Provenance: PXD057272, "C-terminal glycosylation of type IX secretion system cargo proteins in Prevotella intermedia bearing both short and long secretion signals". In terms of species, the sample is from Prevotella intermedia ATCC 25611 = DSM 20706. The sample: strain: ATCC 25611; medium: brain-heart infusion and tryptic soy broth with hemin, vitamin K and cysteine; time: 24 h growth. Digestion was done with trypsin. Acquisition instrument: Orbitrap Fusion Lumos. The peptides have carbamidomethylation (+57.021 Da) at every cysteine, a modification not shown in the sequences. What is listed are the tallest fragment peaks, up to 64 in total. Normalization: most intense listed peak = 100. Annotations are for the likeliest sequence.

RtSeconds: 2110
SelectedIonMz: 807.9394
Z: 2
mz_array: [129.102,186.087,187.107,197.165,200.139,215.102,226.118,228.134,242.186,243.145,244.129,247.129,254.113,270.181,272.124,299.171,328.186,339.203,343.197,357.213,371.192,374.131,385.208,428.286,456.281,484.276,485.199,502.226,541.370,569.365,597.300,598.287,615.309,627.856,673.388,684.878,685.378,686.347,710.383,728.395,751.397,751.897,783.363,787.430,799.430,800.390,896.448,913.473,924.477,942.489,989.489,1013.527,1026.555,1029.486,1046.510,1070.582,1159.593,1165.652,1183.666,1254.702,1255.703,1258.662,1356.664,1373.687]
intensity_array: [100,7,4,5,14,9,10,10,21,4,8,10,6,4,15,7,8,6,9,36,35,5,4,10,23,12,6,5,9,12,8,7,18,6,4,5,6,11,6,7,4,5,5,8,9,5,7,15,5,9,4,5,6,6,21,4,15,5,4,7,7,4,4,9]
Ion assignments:
- b2, 242.186
- y2, 247.129
- internal VLG, 270.181
- internal LAN, 299.171
- internal DVL, 328.186
- b3-H2O, 339.203
- internal KDV, 343.197
- b3, 357.213
- internal GSDN, 374.131
- internal DVLG, 385.208
- a4, 428.286
- b4, 456.281
- a5, 541.370
- b5, 569.365
- b12^2+, 627.856
- y6, 673.388
- b13^2+, 684.878
- b13^2+ isotope, 685.378
- y14^2+, 751.397
- y14^2+ isotope, 751.897
- y7, 787.430
- precursor-NH3^2+, 799.430
- b9-H2O, 924.477
- b9, 942.489
- y9, 989.489
- y10-NH3, 1029.486
- y10, 1046.510
- b10, 1070.582
- y11, 1159.593
- b11-H2O, 1165.652
- b11, 1183.666
- b12, 1254.702
- b12 isotope, 1255.703
- y12, 1258.662
- y13-NH3, 1356.664
- y13, 1373.687
Putative peptide: IKDVLGSDNKLANLD
Certainty: 0.99
Other contenders: -
Modifications: none | Explained intensity: 47% | Cleavages seen: 12 of 14 | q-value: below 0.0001 | Source protein: Fructose-1,6-bisphosphate aldolase, class II (fba, A0A2A6ECV4) | Residues: 323-337 | Species: Prevotella intermedia | Observed mass: 1613.864 Da | Residues the ladder does not order: S7-D8, L14-D15